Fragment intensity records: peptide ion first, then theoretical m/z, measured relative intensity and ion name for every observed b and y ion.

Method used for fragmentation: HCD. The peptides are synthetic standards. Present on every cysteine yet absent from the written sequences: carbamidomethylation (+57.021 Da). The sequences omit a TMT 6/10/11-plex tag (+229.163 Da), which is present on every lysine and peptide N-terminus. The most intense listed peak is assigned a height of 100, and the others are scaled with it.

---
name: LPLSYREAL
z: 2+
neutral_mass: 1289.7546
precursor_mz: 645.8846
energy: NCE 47
masses: [132.10,203.14,332.18,343.25,440.31,480.30,488.28,553.39,640.42,651.35,738.38,803.49,851.46,948.51]
heights: [14,6,1,100,10,3,7,23,25,5,11,4,5,27]
annotation: ["y(1)","y(2)","y(3)","b(1)","b(2)","b(6)(2+)","y(4)","b(3)","b(4)","y(5)","y(6)","b(5)","y(7)","y(8)"]

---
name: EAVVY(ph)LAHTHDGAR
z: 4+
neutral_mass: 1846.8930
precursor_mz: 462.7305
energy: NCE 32
masses: [175.12,246.16,265.13,278.14,303.18,328.66,359.21,397.19,407.51,418.20,430.25,432.71,440.53,489.25,529.32,555.26,610.76,628.39,656.31,660.30,793.37,864.41,871.42]
heights: [12,2,2,4,29,5,21,24,4,10,100,26,19,24,97,16,70,23,30,25,12,6,5]
annotation: ["y(1)","y(2)","y(7)(3+)","y(5)(2+)","y(3)","y(6)(2+)","b(1)","y(7)(2+)","y(10)(3+)","y(4)","b(2)","y(8)(2+)","y(11)(3+)","y(9)(2+)","b(3)","y(5)","y(10)(2+)","b(4)","y(6)","y(11)(2+)","y(7)","y(8)","b(5)"]

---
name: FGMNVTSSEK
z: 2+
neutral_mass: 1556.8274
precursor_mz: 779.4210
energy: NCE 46
masses: [376.28,377.24,434.26,505.32,565.30,592.35,679.34,778.41,780.43,879.46,966.49,993.54,1053.52]
heights: [41,65,100,13,54,13,91,13,10,8,2,1,1]
annotation: ["y(1)","b(1)","b(2)","y(2)","b(3)","y(3)","b(4)","b(5)","y(5)","b(6)","b(7)","y(7)","b(8)"]

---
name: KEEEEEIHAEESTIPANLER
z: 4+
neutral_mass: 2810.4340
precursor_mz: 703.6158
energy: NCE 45
masses: [175.12,294.22,304.16,350.19,358.74,417.25,423.26,487.78,494.93,518.61,531.29,552.30,561.63,587.43,602.33,604.64,616.82,665.34,673.37,699.38,716.47,741.90,777.41,812.46,841.94,845.51,913.51,974.56,1000.54,1103.60,1129.58,1232.64,1258.63,1329.66,1345.73]
heights: [14,1,1,2,3,2,5,9,8,2,4,28,3,1,10,2,100,1,41,34,1,5,2,4,1,1,3,2,6,4,3,12,3,2,3]
annotation: ["y(1)","b(1)(2+)","y(2)","y(6)(2+)","b(2)(2+)","y(3)","b(3)(2+)","b(4)(2+)","b(8)(3+)","b(9)(3+)","y(4)","b(5)(2+)","b(10)(3+)","b(1)","y(5)","b(11)(3+)","b(6)(2+)","y(12)(2+)","b(7)(2+)","y(6)","b(2)","b(8)(2+)","b(9)(2+)","y(7)","b(10)(2+)","b(3)","y(8)","b(4)","y(9)","b(5)","y(10)","b(6)","y(11)","y(12)","b(7)"]

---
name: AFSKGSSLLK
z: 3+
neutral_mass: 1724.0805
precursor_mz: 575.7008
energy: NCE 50
masses: [301.21,376.28,446.79,448.28,475.30,489.36,518.81,535.31,562.33,602.44,618.87,639.41,675.41,689.48,776.51,833.53,892.57,1036.62]
heights: [100,69,4,47,5,35,14,24,16,13,3,1,3,12,7,17,3,4]
annotation: ["b(1)","y(1)","b(4)(2+)","b(2)","b(5)(2+)","y(2)","b(6)(2+)","b(3)","b(7)(2+)","y(3)","b(8)(2+)","y(8)(2+)","b(9)(2+)","y(4)","y(5)","y(6)","b(4)","b(6)"]

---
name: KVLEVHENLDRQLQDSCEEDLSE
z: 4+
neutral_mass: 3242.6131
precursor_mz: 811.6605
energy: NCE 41
masses: [148.06,235.09,294.22,343.75,400.29,431.94,464.82,469.95,514.35,545.99,582.88,587.43,598.02,640.71,647.40,678.40,686.50,704.42,721.09,759.43,760.96,788.44,799.58,818.48,841.78,884.80,896.53,928.62,960.56,1017.10,1027.69,1081.13,1138.64]
heights: [46,68,8,15,21,7,100,9,55,9,43,17,19,17,22,16,9,19,26,61,6,18,11,15,6,5,9,46,9,7,22,4,16]
annotation: ["y(1)","y(2)","b(1)(2+)","b(2)(2+)","b(3)(2+)","b(7)(3+)","b(4)(2+)","b(8)(3+)","b(5)(2+)","b(10)(3+)","b(6)(2+)","b(1)","b(11)(3+)","b(12)(3+)","b(7)(2+)","b(13)(3+)","b(2)","b(8)(2+)","b(14)(3+)","b(15)(3+)","b(9)(2+)","b(16)(3+)","b(3)","b(10)(2+)","b(17)(3+)","b(18)(3+)","b(11)(2+)","b(4)","b(12)(2+)","b(13)(2+)","b(5)","b(14)(2+)","b(15)(2+)"]

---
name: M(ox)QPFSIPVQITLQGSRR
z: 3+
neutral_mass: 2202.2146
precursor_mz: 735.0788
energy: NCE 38
masses: [175.12,302.17,331.22,358.71,377.21,409.24,465.78,475.27,505.26,529.81,579.34,603.33,627.87,684.41,716.42,727.93,749.39,801.46,817.46,836.42,849.99,914.02,930.55,949.50,1058.61,1157.67,1254.73]
heights: [75,6,3,9,22,9,12,19,53,19,3,12,100,16,12,12,9,19,22,31,66,16,16,34,12,3,19]
annotation: ["y(1)","y(5)(2+)","y(2)","y(6)(2+)","b(1)","y(7)(2+)","y(8)(2+)","y(4)","b(2)","y(9)(2+)","y(10)(2+)","y(5)","y(11)(2+)","y(12)(2+)","y(6)","y(13)(2+)","b(4)","y(14)(2+)","y(7)","b(5)","y(15)(2+)","y(16)(2+)","y(8)","b(6)","y(9)","y(10)","y(11)"]

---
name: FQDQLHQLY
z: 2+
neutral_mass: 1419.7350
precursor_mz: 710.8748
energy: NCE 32
masses: [182.08,295.17,377.24,423.22,499.77,505.30,560.28,563.80,620.32,748.38,861.47,998.53]
heights: [7,1,4,1,43,6,5,57,43,66,100,18]
annotation: ["y(1)","y(2)","b(1)","y(3)","b(6)(2+)","b(2)","y(4)","b(7)(2+)","b(3)","b(4)","b(5)","b(6)"]

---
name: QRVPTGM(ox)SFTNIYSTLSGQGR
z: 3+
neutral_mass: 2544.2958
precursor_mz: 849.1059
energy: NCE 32
masses: [120.08,175.12,232.14,257.67,307.20,358.23,360.20,406.25,417.22,434.76,504.25,508.28,514.33,551.80,613.40,617.34,625.33,675.86,718.38,732.88,789.42,805.42,870.95,914.47,964.99,968.48,1015.56,1021.53,1081.56,1102.59,1186.10,1195.61,1296.65,1443.72]
heights: [6,15,4,7,3,4,2,10,13,2,24,6,5,10,6,19,13,18,25,53,36,71,16,8,5,100,3,4,21,4,4,43,16,6]
annotation: ["imm(F)","y(1)","y(2)","b(2)(2+)","b(3)(2+)","b(1)","y(3)","b(5)(2+)","y(4)","b(6)(2+)","y(5)","b(7)(2+)","b(2)","b(8)(2+)","b(3)","y(6)","b(9)(2+)","b(10)(2+)","y(7)","b(11)(2+)","b(12)(2+)","y(8)","b(13)(2+)","b(14)(2+)","b(15)(2+)","y(9)","b(7)","b(16)(2+)","y(10)","b(8)","b(20)(2+)","y(11)","y(12)","y(13)"]